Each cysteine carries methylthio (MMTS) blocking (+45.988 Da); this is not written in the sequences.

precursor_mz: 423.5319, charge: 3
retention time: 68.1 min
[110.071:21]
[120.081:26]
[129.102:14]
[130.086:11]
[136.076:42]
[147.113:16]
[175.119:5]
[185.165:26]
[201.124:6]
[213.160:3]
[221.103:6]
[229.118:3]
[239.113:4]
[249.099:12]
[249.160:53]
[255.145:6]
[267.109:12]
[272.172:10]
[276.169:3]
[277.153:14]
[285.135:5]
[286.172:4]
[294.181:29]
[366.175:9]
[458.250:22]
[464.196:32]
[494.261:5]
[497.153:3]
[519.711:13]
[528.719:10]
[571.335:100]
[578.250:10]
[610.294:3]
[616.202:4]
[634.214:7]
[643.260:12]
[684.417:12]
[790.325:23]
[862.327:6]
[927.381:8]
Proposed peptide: LVEHFCAEFK (99%)
PTMs: only the fixed ones; Calculated mass: 1267.5730 Da; Backbone bonds with an ion: 8 of 9; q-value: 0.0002; Order taken from the database: A7-E8
Ions assigned: 464.196 is y7++, 294.181 is y2, 185.165 is a2, 120.081 is imm. F, 790.325 is y6, 110.071 is imm. H, 147.113 is y1, 129.102 is y1-H2O, 277.153 is y2-NH3, 519.711 is y8-H2O++, 249.099 is internal-EH-H2O, 643.260 is y5, 267.109 is internal-EH, 130.086 is y1-NH3, 578.250 is y9++, 528.719 is y8++, 366.175 is internal-VEH, 927.381 is y7, 201.124 is internal-VE-CO, 285.135 is internal-HF, 494.261 is y4, 239.113 is internal-EH-CO, 229.118 is internal-VE, 276.169 is y2-H2O, 497.153 is internal-FCAE, 213.160 is b2

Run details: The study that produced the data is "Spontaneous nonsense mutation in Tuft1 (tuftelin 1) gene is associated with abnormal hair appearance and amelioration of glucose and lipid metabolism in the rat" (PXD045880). Material from Rattus norvegicus was analysed. Experimental condition: strain: BXH6 recombinant inbred; material: liver; genotype: Tuft1 nonsense mutant. enzyme=trypsin. Measured on Orbitrap Exploris 480 (HCD).